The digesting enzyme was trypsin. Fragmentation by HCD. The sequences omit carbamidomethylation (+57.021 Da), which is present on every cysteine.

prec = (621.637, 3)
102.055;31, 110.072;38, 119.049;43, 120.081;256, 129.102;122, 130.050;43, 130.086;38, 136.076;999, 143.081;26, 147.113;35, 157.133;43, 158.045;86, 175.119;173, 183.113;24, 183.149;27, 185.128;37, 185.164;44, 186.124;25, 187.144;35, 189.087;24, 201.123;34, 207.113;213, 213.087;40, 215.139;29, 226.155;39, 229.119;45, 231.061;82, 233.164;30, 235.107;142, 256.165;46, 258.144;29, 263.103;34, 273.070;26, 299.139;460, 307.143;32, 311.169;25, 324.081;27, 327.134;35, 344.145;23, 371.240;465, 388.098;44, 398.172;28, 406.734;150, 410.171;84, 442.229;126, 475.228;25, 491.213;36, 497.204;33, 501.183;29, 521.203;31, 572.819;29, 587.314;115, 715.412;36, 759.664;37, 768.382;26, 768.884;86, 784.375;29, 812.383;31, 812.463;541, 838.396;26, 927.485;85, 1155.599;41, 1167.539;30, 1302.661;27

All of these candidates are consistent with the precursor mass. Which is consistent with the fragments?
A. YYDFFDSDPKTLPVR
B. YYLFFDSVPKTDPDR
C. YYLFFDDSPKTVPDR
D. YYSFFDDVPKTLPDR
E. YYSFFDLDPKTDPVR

Answer: E (YYSFFDLDPKTDPVR). Ion types: b and y; matched: 5 for A, 4 for B, 7 for C, 5 for D and 12 for E.

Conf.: secure, 99%
Assignments: imm. F (120.081), imm. Y (136.076), y1 (175.119), y3++ (186.124), internal DL-CO (201.123), internal SF-CO (207.113), internal DP (213.087), internal PK (226.155), internal DL (229.119), internal SF (235.107), internal FD (263.103), a2 (299.139), b2 (327.134), internal DLD (344.145), y3 (371.240), internal YSF (398.172), y7++ (406.734), internal FFD (410.171), internal DPKT (442.229), internal FDLD (491.213), internal SFFD (497.204), y5 (587.314), y6 (715.412), y13++ (768.884), y7 (812.463), y8 (927.485), y10 (1155.599), y11 (1302.661)